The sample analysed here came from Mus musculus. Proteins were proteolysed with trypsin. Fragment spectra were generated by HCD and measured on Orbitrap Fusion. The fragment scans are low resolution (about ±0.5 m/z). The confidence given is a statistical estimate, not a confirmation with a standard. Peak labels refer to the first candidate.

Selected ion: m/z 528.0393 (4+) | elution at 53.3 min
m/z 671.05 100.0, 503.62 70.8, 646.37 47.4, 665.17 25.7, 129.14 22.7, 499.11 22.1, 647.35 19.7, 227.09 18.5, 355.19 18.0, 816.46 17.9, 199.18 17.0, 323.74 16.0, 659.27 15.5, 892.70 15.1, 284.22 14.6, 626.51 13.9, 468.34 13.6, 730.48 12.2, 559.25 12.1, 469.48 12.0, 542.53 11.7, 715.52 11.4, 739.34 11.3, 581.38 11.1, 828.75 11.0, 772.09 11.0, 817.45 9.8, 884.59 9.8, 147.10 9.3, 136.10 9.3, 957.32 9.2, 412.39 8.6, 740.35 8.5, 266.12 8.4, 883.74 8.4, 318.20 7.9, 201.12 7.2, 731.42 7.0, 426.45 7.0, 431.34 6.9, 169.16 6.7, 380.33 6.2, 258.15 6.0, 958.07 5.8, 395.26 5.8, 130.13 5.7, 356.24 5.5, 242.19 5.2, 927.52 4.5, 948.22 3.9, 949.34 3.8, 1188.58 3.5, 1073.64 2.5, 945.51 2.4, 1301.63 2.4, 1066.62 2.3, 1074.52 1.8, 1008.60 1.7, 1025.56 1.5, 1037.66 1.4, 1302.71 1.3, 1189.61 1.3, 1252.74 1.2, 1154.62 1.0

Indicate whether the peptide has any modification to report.
No, there is none to report.

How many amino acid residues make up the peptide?
It has 18 residues.

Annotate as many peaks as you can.
y1 +K 147.10; y2 +H 284.22; y3 +Q 412.39; y4 +F 559.25; y5 +S 646.37; y5++ 323.74; y6++ +L 380.33; y7 +G 816.46; y9 +EQ 1073.64; y10 +D 1188.58; y11 +L 1301.63; y12++ +K 715.52; y13++ +L 772.09; y14++ +L 828.75; y15++ +Q 892.70; y16++ +E 957.32; y17+++ +P 671.05; y1-H2O 129.14; y2-H2O 266.12; y3-NH3 395.26; y8-NH3 927.52; y15-H2O++ 883.74; y16-H2O++ 948.22; a2 169.16; y7 M+1 817.45; y9 M+1 1074.52; y10 M+1 1189.61; y11 M+1 1302.71

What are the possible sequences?
VPEQLLKLDEQGLSFQHK (99%)

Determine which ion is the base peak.
That's y17+++ at m/z 671.05, in other words the last 17 residues (PEQLLKLDEQGLSFQHK), charge 3+.

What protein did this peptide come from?
Signal-induced proliferation-associated 1-like protein 2 (Sipa1l2, Q80TE4), residues 592 to 609.

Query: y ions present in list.
y1, y2, y3, y4, y5, y6, y7, y9, y10, y11, y12, y13, y14, y15, y16 and y17.

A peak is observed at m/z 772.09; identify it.
The m/z 772.09 peak is y13++, meaning the last 13 residues (LKLDEQGLSFQHK), charge 2+.